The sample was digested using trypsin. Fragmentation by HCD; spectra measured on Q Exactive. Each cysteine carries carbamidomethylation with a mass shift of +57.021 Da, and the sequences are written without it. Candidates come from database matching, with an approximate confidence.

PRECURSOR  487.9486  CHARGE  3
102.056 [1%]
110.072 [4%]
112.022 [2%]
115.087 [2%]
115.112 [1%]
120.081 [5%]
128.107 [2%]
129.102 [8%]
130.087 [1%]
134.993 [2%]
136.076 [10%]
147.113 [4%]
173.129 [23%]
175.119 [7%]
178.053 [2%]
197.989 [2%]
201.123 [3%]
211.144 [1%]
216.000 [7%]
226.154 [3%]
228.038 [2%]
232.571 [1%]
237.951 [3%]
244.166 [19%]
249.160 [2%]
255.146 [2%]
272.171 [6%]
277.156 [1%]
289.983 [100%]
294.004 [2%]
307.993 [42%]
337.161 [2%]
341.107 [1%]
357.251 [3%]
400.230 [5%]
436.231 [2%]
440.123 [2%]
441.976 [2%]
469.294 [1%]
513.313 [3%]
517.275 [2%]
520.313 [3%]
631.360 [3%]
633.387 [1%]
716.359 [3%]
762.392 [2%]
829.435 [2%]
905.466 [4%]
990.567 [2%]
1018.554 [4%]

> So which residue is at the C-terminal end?
Lysine (K).

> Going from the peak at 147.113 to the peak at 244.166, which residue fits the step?
The difference is 97.053, which corresponds to proline (P), residue mass 97.053.

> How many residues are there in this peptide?
Its length is 12 residues.

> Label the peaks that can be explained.
| m/z | ion |
|---|---|
| 147.113 | y1 +K |
| 244.166 | y2 +P |
| 357.251 | y3 +L |
| 520.313 | y4 +Y |
| 631.360 | y10^2+ |
| 201.123 | b2 +SL |
| 716.359 | b6 |
| 829.435 | b7 +L |
| 129.102 | y1-H2O |
| 130.087 | y1-NH3 |
| 226.154 | y2-H2O |
| 173.129 | a2 |
| 102.056 | immonium E |
| 136.076 | immonium Y |

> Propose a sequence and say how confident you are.
SLTREELLYLPK
ID confidence: 99%
Alternative assignments: none

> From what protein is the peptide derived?
Uncharacterized protein (LtaPh_2409100, A0A640KI98, Leishmania tarentolae), residues 258 to 269 (other genes whose proteins hold it: 4).